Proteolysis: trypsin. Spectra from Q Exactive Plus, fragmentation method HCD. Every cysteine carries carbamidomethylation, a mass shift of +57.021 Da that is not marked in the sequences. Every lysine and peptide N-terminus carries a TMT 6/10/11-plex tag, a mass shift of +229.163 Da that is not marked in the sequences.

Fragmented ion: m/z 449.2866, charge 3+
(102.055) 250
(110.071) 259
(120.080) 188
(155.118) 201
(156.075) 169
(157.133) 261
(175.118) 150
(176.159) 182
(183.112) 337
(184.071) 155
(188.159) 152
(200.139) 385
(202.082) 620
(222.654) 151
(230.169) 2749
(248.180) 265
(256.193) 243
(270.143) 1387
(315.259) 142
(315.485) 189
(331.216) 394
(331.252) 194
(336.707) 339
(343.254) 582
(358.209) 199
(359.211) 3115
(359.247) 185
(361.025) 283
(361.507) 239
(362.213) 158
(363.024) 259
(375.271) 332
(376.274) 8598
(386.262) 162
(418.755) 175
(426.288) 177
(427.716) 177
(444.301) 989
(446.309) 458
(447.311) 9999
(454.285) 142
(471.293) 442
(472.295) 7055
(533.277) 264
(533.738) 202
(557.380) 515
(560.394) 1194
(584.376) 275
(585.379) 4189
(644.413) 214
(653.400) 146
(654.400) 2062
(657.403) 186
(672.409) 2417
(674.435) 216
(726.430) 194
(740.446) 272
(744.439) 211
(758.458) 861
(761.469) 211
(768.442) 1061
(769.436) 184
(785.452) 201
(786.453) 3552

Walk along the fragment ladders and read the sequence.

Precursor at m/z 449.2866 and 3+, hence neutral mass 1344.838 Da.

Starting from water plus a proton (19.018), the y series reads from the C-terminus:
y1 376.274: +357.256 = K(+229.16)
y2 447.311: +71.037 = A
y3 560.394: +113.083 = L/I
y4 674.435: +114.041 = N
y5 761.469: +87.034 = S
End of the y ladder to MH+: 584.38 = an unread stretch

From the N-terminus, the b series, with one proton (1.007) as its origin:
b1 359.211: +358.204 = E with the terminal +229.16
b2 472.295: +113.084 = L/I
b3 585.379: +113.084 = L/I
b4 672.409: +87.030 = S
b5 786.453: +114.044 = N
Remainder from the last b ion to MH+ minus water: 541.38 = an unread stretch

The matching peptide is EIISNLAK; 1344.838 Da is its calculated mass. The steps do not tell L from I, so the letters chosen there are not shown by the ladders.

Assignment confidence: confident
Assigned peaks: 102.055 imm E, 184.071 internal SN-H2O, 202.082 internal SN, 230.169 cleaved tag, 331.216 a(1), 359.211 b(1), 359.247 y(1)-NH3, 376.274 y(1), 444.301 a(2), 447.311 y(2), 454.285 b(2)-H2O, 472.295 b(2), 557.380 a(3), 560.394 y(3), 585.379 b(3), 644.413 a(4), 654.400 b(4)-H2O, 672.409 b(4), 674.435 y(4), 744.439 y(5)-NH3, 758.458 a(5), 761.469 y(5), 768.442 b(5)-H2O, 786.453 b(5)